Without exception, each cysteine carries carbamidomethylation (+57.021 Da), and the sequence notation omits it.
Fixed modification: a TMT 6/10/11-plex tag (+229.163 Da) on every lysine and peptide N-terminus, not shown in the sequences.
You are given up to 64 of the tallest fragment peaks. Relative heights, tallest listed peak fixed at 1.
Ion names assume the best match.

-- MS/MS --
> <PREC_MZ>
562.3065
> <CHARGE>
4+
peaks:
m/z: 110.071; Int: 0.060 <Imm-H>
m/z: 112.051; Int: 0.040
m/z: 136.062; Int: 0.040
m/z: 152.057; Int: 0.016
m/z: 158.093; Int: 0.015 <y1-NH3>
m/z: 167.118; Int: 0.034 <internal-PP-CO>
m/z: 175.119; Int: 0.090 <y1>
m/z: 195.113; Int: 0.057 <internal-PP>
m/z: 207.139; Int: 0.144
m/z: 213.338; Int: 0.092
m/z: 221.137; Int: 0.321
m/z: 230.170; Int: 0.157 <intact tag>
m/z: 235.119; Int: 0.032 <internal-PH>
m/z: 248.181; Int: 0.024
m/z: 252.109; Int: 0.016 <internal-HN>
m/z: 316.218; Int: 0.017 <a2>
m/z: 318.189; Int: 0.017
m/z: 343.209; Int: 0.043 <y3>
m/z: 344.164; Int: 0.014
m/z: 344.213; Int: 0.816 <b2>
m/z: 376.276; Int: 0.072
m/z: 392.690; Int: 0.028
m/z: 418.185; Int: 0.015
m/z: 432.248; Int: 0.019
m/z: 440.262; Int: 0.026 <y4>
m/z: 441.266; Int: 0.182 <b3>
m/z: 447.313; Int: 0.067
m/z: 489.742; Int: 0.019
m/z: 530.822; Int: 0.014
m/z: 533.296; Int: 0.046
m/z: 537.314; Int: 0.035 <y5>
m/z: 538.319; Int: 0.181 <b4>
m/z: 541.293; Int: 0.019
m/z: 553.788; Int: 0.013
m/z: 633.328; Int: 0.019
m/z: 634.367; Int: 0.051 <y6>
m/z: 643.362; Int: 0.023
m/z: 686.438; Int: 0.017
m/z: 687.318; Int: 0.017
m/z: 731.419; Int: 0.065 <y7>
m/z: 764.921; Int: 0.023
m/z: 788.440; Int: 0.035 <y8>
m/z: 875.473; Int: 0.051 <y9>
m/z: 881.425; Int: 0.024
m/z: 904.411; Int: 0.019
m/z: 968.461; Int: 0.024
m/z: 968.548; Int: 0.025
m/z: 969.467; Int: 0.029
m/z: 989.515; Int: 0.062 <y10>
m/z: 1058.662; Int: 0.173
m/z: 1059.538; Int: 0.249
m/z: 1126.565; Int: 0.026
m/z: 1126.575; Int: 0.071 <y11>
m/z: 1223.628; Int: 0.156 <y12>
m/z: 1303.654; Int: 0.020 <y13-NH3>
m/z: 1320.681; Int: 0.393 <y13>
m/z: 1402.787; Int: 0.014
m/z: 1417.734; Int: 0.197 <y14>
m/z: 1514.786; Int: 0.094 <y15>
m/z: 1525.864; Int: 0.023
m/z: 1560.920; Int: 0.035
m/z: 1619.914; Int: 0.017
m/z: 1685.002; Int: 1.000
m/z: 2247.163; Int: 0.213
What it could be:
1) GGPPPPPPPPHNSGPPPPPAR 0.99
Precursor mass error: +0.4 ppm; Intensity explained: 50%; Backbone bonds with an ion: 17 of 20; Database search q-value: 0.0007; Taxon: Homo sapiens; Precursor neutral mass: 2245.197 Da; Order not shown by the fragments: G1-G2, P19-A20

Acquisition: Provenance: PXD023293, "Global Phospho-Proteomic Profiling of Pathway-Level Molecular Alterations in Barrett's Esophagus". Taxonomy: Homo sapiens. The sample: material: esophageal biopsy; multiplexed: Barrett's esophagus, paired adjacent normal and non-Barrett's control biopsies. Digestion enzyme: trypsin. MS instrument: Q Exactive HF-X. Processing: isotope clusters collapsed and converted to charge 1; other peaks left as measured.